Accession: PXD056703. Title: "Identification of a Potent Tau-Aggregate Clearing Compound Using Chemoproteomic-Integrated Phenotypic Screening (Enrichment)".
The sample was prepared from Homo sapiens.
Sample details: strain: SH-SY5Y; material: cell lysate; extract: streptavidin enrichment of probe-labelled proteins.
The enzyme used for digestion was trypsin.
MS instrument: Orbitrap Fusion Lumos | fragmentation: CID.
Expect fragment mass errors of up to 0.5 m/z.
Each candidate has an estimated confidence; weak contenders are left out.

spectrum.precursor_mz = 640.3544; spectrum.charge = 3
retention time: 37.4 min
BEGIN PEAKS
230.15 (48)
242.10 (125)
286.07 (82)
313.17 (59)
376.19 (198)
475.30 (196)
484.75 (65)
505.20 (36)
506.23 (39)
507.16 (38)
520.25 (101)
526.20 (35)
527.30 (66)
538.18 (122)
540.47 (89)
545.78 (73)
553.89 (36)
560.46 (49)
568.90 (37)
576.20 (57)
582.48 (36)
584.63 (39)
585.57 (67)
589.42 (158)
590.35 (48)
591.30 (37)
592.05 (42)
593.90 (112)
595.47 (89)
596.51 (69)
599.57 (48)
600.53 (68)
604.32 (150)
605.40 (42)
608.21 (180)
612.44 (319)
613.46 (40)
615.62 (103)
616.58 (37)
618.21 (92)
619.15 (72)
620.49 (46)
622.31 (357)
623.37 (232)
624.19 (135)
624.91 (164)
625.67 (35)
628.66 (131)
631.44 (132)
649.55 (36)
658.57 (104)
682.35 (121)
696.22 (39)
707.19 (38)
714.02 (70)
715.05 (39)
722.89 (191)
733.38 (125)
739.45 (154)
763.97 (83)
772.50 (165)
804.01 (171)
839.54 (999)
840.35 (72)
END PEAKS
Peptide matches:
#1 LQAENDASK[TMT6plex]EEVK[TMT6plex] (confidence 99%)
Modifications: a TMT 6/10/11-plex tag on K9 and a TMT 6/10/11-plex tag on K13 | Molecular formula: C76[13C]8H141N19[15N]2O29 | Precursor mass error: +0.0 ppm | Explained intensity: 48% | Backbone bonds with an ion: 10 of 12 | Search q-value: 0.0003 | Precursor neutral mass: 1918.041 Da
Peak annotations:
mz,ion
242.10,b2
313.17,b3
376.19,y1
475.30,y2
538.18,b5-H2O
589.42,y6^2
593.90,b9^2
604.32,y3
605.40,y3 isotope
624.91,y7^2
658.57,b10^2
682.35,y8^2
722.89,b11^2
733.38,y4
739.45,y9^2
772.50,b12^2
804.01,y10^2
839.54,y11^2